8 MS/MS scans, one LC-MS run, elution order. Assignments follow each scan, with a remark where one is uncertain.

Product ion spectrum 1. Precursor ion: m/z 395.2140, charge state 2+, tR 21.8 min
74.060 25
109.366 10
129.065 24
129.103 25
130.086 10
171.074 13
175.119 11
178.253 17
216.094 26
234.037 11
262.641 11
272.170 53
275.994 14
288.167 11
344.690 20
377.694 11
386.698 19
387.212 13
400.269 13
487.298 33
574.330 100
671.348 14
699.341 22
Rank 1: TNSSKPR, probability 99%
Chemical formula: C31H56N12O12 | Order not fixed by the main ion series: none
Ions assigned: 74.06: a1 | 175.12: y1 | 272.17: y2 | 344.69: y6++ | 386.70: parent-NH3++ | 400.27: y3 | 487.30: y4 | 574.33: y5 | 671.35: y6-NH3

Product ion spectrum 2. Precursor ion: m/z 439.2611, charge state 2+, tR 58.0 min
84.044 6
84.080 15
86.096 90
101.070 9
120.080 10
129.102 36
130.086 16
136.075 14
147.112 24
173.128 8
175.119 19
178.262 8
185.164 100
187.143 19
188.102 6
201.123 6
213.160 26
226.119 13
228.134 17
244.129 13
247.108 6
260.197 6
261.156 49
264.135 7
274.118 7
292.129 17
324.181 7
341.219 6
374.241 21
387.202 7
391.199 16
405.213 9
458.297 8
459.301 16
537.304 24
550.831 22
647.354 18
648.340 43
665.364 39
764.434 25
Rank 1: IVQYINK, probability 95%
Chemical formula: C41H68N10O11 | Order not fixed by the main ion series: none
Ions assigned: 84.04: Q-NH3 immonium | 84.08: K-NH3 immonium | 86.10: L/I immonium | 101.07: Q immonium | 129.10: y1-H2O | 130.09: y1-NH3 | 136.08: Y immonium | 147.11: y1 | 185.16: a2 | 213.16: b2 | 228.13: int. VQ | 244.13: y2-NH3 | 261.16: y2 | 264.14: int. QY-CO | 292.13: int. QY | 341.22: b3 | 374.24: y3 | 391.20: int. VQY | 405.21: int. QYI | 537.30: y4 | 648.34: y5-NH3 | 665.36: y5 | 764.43: y6

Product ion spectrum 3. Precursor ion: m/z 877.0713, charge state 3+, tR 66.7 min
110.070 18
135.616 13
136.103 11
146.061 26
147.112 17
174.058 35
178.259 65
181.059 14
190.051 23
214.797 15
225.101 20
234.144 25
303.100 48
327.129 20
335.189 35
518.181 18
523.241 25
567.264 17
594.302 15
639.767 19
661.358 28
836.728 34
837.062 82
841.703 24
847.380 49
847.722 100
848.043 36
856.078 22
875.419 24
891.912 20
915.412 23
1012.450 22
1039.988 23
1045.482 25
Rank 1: no peptide assigned

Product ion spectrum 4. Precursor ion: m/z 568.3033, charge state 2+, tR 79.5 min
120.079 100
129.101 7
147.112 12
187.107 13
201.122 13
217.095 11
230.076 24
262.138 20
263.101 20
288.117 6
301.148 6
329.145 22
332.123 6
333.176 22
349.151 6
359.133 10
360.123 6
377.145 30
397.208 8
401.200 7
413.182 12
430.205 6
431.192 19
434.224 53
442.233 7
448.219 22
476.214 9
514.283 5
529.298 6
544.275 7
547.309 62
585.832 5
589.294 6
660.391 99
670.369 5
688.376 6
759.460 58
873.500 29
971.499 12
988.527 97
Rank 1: DNVLLASEFK, probability 35% / DRGVLFWDK, probability 5%
More than one peptide fits the precursor and some of the fragments.
Ions assigned for the leading candidate: 120.08: F immonium | 129.10: y1-H2O | 147.11: y1 | 230.08: b2 | 288.12: int. ASE | 301.15: a3 | 329.15: b3 | 442.23: b4 | 971.50: b9-H2O

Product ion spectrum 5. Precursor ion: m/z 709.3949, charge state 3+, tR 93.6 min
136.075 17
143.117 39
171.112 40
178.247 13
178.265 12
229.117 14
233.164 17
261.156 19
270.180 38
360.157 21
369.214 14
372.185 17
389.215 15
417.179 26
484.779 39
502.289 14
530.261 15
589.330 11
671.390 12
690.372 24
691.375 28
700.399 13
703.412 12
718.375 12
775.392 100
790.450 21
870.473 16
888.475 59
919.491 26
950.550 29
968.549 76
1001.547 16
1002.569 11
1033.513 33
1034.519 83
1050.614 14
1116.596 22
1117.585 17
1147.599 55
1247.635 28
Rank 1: unassigned

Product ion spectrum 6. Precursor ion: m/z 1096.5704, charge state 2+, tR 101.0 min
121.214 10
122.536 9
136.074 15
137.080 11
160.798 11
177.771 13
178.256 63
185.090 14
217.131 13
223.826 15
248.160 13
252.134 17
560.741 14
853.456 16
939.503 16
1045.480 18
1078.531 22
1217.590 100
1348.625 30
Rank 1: no peptide assigned

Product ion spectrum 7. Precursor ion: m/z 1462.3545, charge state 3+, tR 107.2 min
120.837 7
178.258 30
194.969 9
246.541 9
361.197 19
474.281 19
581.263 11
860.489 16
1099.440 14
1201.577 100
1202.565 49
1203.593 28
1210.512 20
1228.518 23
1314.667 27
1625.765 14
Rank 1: unidentified

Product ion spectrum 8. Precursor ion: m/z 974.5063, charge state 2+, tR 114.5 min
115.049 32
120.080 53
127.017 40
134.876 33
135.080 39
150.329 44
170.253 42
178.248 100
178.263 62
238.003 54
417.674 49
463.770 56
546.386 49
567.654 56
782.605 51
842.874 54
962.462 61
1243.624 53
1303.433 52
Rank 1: NLKESMAVLEKQDISDK, probability 35%
Ions assigned: 962.46: y8

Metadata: Yeast (Saccharomyces cerevisiae) strains expressing HA-tagged Tom40 or a Tom40-18 variant were compared with a pdr5-deletion strain carrying the empty p426-ADH vector, four replicates each. The design likely probes proteins associated with the mitochondrial outer membrane translocase Tom40. Experimental condition: organism: Saccharomyces cerevisiae. The digesting enzyme was trypsin. The peptide ions were fragmented by HCD.